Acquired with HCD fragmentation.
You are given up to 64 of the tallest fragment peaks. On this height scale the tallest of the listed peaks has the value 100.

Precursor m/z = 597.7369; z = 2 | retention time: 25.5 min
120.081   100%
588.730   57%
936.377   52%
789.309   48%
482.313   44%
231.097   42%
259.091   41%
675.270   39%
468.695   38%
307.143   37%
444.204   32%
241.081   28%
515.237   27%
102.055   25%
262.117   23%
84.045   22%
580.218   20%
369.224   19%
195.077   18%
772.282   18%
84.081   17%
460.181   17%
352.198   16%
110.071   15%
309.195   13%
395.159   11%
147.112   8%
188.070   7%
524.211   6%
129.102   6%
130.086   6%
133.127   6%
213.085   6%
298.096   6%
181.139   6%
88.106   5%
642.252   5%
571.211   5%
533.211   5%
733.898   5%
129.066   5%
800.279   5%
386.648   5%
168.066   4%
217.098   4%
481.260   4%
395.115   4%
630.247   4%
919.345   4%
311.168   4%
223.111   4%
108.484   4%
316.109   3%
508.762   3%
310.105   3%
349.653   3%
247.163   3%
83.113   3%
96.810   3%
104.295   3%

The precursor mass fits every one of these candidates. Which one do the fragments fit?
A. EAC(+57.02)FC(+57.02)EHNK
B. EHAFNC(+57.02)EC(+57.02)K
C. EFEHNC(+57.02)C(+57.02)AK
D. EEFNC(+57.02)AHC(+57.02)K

EEFNC(+57.02)AHC(+57.02)K, labeled D. Matches among the b and y ions: 2 for A, 3 for B, 4 for C and 11 for D.

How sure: almost certain, 99%
Labelled peaks:
- 120.081: F immonium
- 588.730: precursor-H2O²⁺
- 936.377: y7
- 789.309: y6
- 231.097: a2
- 259.091: b2
- 675.270: y5
- 468.695: y7²⁺
- 307.143: y2
- 444.204: y3
- 241.081: b2-H2O
- 515.237: y4
- 102.055: a1
- 262.117: int FN
- 84.045: E-H2O immonium
- 772.282: y6-NH3
- 84.081: K-NH3 immonium
- 460.181: y7-NH3²⁺
- 110.071: H immonium
- 395.159: y6²⁺
- 147.112: y1
- 524.211: y8-H2O²⁺
- 129.102: y1-H2O
- 130.086: y1-NH3
- 298.096: int HC(+57.02)
- 533.211: y8²⁺
- 386.648: y6-NH3²⁺
- 919.345: y7-NH3